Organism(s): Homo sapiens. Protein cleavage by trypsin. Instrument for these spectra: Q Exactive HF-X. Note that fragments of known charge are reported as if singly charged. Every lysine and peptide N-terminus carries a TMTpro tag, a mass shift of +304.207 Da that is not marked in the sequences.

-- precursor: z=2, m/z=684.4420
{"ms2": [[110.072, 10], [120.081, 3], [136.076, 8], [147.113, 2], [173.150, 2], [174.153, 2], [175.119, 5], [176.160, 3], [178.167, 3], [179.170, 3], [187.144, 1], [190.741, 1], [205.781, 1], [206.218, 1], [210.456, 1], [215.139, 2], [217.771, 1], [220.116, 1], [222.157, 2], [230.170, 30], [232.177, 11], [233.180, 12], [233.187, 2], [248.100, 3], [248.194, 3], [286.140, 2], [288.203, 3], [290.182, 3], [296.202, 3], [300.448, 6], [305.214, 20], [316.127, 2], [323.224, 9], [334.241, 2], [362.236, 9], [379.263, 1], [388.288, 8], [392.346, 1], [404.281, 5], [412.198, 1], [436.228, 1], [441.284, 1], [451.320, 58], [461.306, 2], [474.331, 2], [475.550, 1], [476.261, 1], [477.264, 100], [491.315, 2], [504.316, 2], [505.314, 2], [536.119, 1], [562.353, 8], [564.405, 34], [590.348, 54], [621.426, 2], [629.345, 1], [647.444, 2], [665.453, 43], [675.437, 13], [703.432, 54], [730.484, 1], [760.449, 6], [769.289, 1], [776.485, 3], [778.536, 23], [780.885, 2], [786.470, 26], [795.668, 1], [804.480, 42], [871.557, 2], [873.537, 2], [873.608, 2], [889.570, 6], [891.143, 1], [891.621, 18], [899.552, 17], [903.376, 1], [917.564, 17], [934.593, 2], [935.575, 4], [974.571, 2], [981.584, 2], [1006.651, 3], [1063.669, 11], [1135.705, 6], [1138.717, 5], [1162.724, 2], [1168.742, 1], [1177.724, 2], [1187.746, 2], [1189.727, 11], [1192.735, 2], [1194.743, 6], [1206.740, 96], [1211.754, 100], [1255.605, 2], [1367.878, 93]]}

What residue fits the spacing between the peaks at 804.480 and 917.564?
gap=113.084; residue=leucine or isoleucine (L/I); residue mass=113.084

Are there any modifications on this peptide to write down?
No, none to report.

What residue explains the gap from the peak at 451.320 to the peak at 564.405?
Observed 113.085, residue mass 113.084, matched to leucine or isoleucine (L/I).

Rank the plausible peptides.
GDILTLK 99%

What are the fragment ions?
451.32 y1 +K, 564.41 y2 +L, 665.45 y3 +T, 778.54 y4 +L, 891.62 y5 +I, 1006.65 y6 +D, 362.24 b1 +G, 477.26 b2 +D, 590.35 b3 +I, 703.43 b4 +L, 804.48 b5 +T, 917.56 b6 +L, 647.44 y3-H2O, 873.61 y5-H2O, 786.47 b5-H2O, 899.55 b6-H2O, 334.24 a1, 562.35 a3, 776.49 a5, 889.57 a6, 675.44 precursor-H2O++, 1367.88 precursor, 187.14 int LT-CO, 215.14 int LT, 305.21 cleaved tag

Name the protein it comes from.
Fatty acid-binding protein, heart (FABP3, P05413), residues 47 to 53.

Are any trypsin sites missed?
None present.